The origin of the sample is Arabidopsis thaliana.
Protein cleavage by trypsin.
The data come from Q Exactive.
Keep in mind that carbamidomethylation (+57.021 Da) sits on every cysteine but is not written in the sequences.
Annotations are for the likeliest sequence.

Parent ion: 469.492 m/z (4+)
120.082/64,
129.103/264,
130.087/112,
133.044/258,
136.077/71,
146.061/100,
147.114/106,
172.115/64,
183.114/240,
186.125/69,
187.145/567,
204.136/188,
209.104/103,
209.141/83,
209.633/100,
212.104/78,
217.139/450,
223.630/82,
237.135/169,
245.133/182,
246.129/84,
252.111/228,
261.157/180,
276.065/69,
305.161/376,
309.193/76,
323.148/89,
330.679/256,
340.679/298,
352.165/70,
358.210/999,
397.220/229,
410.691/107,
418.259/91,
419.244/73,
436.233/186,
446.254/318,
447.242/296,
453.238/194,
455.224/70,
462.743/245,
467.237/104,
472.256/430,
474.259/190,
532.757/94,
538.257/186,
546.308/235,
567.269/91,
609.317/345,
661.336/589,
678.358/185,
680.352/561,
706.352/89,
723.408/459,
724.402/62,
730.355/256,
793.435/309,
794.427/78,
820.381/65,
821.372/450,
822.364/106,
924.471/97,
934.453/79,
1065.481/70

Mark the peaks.
147.114 (y1); 204.136 (y2); 261.157 (y3); 358.210 (y4); 472.256 (y5); 609.317 (y6); 305.161 (y6(2+)); 680.352 (y7); 340.679 (y7(2+)); 793.435 (y8); 397.220 (y8(2+)); 924.471 (y9); 462.743 (y9(2+)); 706.352 (y13(2+)); 678.358 (b6); 129.103 (y1-H2O); 130.087 (y1-NH3); 186.125 (y2-H2O); 455.224 (y5-NH3); 309.193 (b3-H2O); 446.254 (b4-H2O); 447.242 (b4-NH3); 223.630 (b4-H2O(2+)); 546.308 (b5-NH3); 661.336 (b6-NH3); 330.679 (b6-H2O(2+)); 820.381 (b7-H2O); 821.372 (b7-NH3); 410.691 (b7-H2O(2+)); 934.453 (b8-NH3); 467.237 (b8-H2O(2+)); 1065.481 (b9-NH3); 532.757 (b9-H2O(2+)); 209.104 (internal AH); 209.141 (internal VH-CO); 212.104 (internal NP); 217.139 (internal IM-CO); 237.135 (internal VH); 245.133 (internal IM); 252.111 (internal HN); 276.065 (internal DC); 323.148 (internal AHN); 352.165 (internal HVD); 436.233 (internal LAHN); 133.044 (imm(C(cam)))

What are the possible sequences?
1) QVVHVDCIMLAHNPGGK, 0.99

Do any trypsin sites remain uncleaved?
None were missed.

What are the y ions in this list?
y1, y2, y3, y4, y5, y6, y7, y8, y9 and y13.